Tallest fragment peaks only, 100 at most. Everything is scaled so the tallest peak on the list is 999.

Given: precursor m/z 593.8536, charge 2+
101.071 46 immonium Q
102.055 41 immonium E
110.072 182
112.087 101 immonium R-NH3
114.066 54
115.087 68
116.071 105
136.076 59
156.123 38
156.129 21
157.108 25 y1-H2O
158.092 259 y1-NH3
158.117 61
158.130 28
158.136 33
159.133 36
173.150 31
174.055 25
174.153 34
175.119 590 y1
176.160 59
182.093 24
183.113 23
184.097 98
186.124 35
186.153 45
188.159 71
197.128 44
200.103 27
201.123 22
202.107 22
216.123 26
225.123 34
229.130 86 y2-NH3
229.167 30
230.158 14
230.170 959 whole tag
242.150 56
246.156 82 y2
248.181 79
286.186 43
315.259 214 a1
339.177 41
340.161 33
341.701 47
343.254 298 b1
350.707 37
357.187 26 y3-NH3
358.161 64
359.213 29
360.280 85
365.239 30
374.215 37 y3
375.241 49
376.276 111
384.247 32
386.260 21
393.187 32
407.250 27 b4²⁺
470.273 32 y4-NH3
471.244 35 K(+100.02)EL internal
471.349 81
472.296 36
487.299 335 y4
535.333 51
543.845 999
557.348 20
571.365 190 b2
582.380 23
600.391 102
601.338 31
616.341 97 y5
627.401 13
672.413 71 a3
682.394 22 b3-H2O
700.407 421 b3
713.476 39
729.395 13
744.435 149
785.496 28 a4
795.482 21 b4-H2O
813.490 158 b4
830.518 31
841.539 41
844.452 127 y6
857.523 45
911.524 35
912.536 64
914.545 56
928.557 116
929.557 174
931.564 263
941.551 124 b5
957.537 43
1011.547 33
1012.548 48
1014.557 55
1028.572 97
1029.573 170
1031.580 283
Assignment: (+229.16)-IK(+100.02)ELQAR
Probability correct: 45%
Runners-up: (+229.16)-LK(+100.02)ELQAR - 45%
Neutral mass: 1185.693 Da

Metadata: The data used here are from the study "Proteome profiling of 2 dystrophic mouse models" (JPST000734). The sample under study is from Mus musculus. Sample details: strain: C57BL/6 background; material: tibialis anterior muscle; health: mixed: healthy and Duchenne muscular dystrophy models; multiplexed genotypes: wild type, mdx, mdx52 (3 mice each); fraction: IEF fraction 52. The peptides come from proteins digested with trypsin. Spectra from Q Exactive, fragmentation method HCD.